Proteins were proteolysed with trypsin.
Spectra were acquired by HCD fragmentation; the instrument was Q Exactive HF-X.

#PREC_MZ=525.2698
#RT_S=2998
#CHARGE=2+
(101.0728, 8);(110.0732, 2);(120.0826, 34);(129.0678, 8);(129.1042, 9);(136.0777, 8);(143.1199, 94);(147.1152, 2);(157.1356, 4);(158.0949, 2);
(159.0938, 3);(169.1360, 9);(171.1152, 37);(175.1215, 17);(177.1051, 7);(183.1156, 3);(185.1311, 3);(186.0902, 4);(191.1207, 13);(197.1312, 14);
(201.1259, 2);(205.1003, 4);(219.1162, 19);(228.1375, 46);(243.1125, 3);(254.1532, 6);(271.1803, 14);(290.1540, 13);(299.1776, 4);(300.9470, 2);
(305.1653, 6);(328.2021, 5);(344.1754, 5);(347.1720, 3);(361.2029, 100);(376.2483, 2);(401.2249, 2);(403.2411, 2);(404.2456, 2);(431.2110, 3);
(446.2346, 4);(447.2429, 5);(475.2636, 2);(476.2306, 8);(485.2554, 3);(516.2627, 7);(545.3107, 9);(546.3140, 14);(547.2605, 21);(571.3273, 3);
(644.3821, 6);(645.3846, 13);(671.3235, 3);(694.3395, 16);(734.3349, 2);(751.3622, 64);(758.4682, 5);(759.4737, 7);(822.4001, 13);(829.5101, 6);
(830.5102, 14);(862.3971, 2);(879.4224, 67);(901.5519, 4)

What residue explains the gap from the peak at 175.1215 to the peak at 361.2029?
Difference 186.0814, in line with tryptophan (W) (residue mass 186.0793).

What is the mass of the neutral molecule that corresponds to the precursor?
First m/z − 1.00728, then × 2: 1048.525 Da.

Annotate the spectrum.
175.1215 is y1+ | 361.2029 is y2+ | 476.2306 is y3+ | 694.3395 is y5+ | 751.3622 is y6+ | 822.4001 is y7+ | 879.4224 is y8+ | 171.1152 is b2+ | 228.1375 is b3+ | 299.1776 is b4+ | 158.0949 is y1-NH3+ | 344.1754 is y2-NH3+ | 734.3349 is y6-NH3+ | 862.3971 is y8-NH3+ | 431.2110 is y8-H2O++ | 485.2554 is b6-H2O+ | 671.3235 is b8-H2O+ | 143.1199 is a2+ | 271.1803 is a4+ | 516.2627 is precursor-H2O++ | 101.0728 is int. GA-CO | 129.0678 is int. GA | 177.1051 is int. GF-CO | 186.0902 is int. GAG | 205.1003 is int. GF | 120.0826 is immonium F | 159.0938 is immonium W

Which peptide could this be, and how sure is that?
1. GLGAGFADWR (confidence 99%)
Probably co-isolated: FAALVVVGDR [z=2] - 219.1162 is b2+ | 290.1540 is b3+ | 347.1720 is y3+ | 403.2411 is b4+ | 545.3107 is y5+ | 644.3821 is y6+